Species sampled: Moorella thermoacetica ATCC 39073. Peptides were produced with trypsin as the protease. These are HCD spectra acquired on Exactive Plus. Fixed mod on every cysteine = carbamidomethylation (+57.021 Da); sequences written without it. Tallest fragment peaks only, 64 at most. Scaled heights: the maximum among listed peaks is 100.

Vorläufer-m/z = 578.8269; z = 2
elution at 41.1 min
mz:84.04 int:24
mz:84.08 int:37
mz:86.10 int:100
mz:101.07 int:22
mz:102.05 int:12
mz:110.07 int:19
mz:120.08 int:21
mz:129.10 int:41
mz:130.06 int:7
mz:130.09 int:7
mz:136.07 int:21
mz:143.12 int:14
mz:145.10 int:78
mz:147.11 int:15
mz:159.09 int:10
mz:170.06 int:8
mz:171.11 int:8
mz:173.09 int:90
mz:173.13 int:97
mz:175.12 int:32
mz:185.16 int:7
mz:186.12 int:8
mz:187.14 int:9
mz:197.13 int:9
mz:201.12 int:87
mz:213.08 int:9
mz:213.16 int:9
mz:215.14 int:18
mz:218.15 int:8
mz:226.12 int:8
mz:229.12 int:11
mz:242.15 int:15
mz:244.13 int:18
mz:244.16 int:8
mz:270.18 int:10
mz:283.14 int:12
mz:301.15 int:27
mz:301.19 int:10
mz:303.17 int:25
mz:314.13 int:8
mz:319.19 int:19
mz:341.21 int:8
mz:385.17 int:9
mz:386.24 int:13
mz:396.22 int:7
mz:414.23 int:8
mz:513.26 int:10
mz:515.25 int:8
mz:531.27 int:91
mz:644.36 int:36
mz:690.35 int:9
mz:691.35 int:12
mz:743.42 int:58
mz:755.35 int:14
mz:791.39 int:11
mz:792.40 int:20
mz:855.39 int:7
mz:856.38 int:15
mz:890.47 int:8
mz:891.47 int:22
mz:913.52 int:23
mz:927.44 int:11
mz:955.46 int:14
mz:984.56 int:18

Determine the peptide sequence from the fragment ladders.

The precursor has m/z 578.8269 and charge 2+, which gives a neutral mass of 1155.639 Da.

y series | from C-terminus | start H2O + H+ (19.018):
y1 147.11: +128.09 = K
y2 218.15: +71.04 = A
y3 319.19: +101.04 = T
y5 531.27: +212.08 = a gap that could be D + P
y6 644.36: +113.09 = L/I
y7 743.42: +99.06 = V
y9 913.52: +170.10 = a gap that could be A + V, or G + L/I
y10 984.56: +71.04 = A
The gap from the last y ion to the whole peptide (MH+) is 172.09, which corresponds to a gap that could be A + T

b series, reading in from the N-terminus, initial value a proton (1.007):
b2 173.09: +172.08 = a gap that could be A + T
b3 244.13: +71.04 = A
b4 301.15: +57.02 = G
b5 414.23: +113.08 = L/I

Result: [172.08 Da]AGLVL[212.08 Da]TAK, incomplete where a mass is shown. L stands for leucine or isoleucine, which have the same mass.

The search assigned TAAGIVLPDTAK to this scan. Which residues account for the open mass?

TA weighs 172.085, for the gap of 172.08.
PD weighs 212.080, for the gap of 212.08.
Calculated mass 1155.650 Da; observed 1155.639 Da.

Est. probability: 0.90
Annotation: 84.08 = Imm-K-NH3 | 86.10 = Imm-L/I | 129.10 = y1-H2O+ | 130.09 = y1-NH3+ | 143.12 = GI-CO internal | 145.10 = a2+ | 147.11 = y1+ | 171.11 = GI internal | 173.09 = b2+ | 185.16 = IV-CO internal | 201.12 = y2-NH3+ | 213.08 = PD internal | 213.16 = IV internal | 218.15 = y2+ | 226.12 = b3-H2O+ | 242.15 = AGI internal | 244.13 = b3+ | 270.18 = GIV internal | 283.14 = b4-H2O+ | 301.15 = b4+ | 301.19 = y3-H2O+ | 314.13 = PDT internal | 319.19 = y3+ | 341.21 = AGIV internal | 385.17 = PDTA internal | 386.24 = a5+ | 396.22 = b5-H2O+ | 414.23 = b5+ | 531.27 = y5+ | 644.36 = y6+ | 743.42 = y7+ | 913.52 = y9+ | 984.56 = y10+